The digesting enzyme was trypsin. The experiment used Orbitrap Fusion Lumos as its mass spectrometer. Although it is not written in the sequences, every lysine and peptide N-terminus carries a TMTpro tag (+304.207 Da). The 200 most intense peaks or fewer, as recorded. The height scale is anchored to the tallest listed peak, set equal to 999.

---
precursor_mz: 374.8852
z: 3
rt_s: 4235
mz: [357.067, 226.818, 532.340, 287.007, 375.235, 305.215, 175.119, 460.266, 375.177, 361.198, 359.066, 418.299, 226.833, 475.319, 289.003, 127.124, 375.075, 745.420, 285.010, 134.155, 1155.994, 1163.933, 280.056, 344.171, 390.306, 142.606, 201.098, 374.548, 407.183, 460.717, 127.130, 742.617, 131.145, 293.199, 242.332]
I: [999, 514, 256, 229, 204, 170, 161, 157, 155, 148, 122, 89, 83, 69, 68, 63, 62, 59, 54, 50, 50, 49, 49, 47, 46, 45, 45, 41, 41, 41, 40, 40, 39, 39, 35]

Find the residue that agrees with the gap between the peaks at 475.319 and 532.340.
The gap is 57.021, which matches glycine (G), residue mass 57.021.

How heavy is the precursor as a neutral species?
1121.634 Da [(m/z − 1.00728) × 3].

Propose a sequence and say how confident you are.
1) LGGMVWR | high, 99%

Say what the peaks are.
| m/z | ion |
|---|---|
| 175.119 | y1 +R |
| 361.198 | y2 +W |
| 460.266 | y3 +V |
| 418.299 | b1 +L |
| 475.319 | b2 +G |
| 532.340 | b3 +G |
| 344.171 | y2-NH3 |
| 390.306 | a1 |
| 305.215 | tag ion |
| 127.124 | reporter ion |
| 127.130 | reporter ion |
| 131.145 | reporter ion |
| 134.155 | reporter ion |

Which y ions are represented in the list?
y1, y2 and y3.